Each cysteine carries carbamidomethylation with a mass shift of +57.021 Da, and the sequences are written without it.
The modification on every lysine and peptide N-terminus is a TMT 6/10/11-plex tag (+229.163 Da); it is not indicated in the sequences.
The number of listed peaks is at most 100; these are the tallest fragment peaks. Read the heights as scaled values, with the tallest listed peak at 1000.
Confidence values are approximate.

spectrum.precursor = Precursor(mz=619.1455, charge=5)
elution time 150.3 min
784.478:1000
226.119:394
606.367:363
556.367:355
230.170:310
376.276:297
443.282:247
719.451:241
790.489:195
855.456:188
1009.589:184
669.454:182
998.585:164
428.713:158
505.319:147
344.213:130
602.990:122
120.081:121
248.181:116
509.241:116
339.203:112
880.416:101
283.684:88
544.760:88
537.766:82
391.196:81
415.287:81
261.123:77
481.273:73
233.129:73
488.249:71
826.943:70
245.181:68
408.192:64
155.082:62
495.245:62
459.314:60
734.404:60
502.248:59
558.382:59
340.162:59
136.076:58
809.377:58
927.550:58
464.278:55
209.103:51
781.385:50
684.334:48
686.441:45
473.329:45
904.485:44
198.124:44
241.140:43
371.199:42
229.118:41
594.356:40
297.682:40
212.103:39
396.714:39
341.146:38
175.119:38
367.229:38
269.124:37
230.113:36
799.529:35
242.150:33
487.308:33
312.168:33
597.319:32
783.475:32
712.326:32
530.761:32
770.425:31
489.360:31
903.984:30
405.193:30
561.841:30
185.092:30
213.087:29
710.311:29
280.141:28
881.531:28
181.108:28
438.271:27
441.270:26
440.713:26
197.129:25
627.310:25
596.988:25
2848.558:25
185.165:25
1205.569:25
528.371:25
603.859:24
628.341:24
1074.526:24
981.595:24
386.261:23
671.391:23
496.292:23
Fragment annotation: 376.28 = y1, 505.32 = y2, 606.37 = y3, 719.45 = y4, 790.49 = y5, 927.55 = y6, 464.28 = y6²⁺, 998.59 = y7, 344.21 = b1, 443.28 = b2, 556.37 = b3, 669.45 = b4, 784.48 = b5, 881.53 = b6, 1009.59 = b7, 487.31 = y2-H2O, 415.29 = a2, 528.37 = a3, 981.60 = a7, 155.08 = PG internal, 181.11 = AH-CO internal, 185.09 = DP-CO internal, 197.13 = VP internal, 198.12 = PQ-CO internal, 209.10 = AH internal, 212.10 = PGG internal, 213.09 = DP internal, 226.12 = PQ internal, 229.12 = LD internal, 242.15 = QL internal, 269.12 = PGGG internal, 280.14 = AHA internal, 339.20 = PQL internal, 340.16 = PGGGA internal, 341.15 = DPQ internal, 438.27 = PQLV internal, 441.27 = VLLD internal, 230.17 = intact tag
Leading candidate: NVLLDPQLVPGGGASEM(+15.99)AVAHALTEK
Confidence: 0.98
Molecular formula: C130[13C]8H229N33[15N]2O42S
Theoretical neutral mass: 3090.6789 Da
Precursor error: +3.9 ppm
Bond coverage: 14 of 25
Species: Homo sapiens
Precursor neutral mass: 3090.691 Da
Order not fixed by the main ion series: L8-V19

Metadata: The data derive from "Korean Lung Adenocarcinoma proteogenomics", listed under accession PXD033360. The biological material was derived from Homo sapiens. The enzyme used for digestion was trypsin. Fragmentation by HCD; spectra measured on Q Exactive.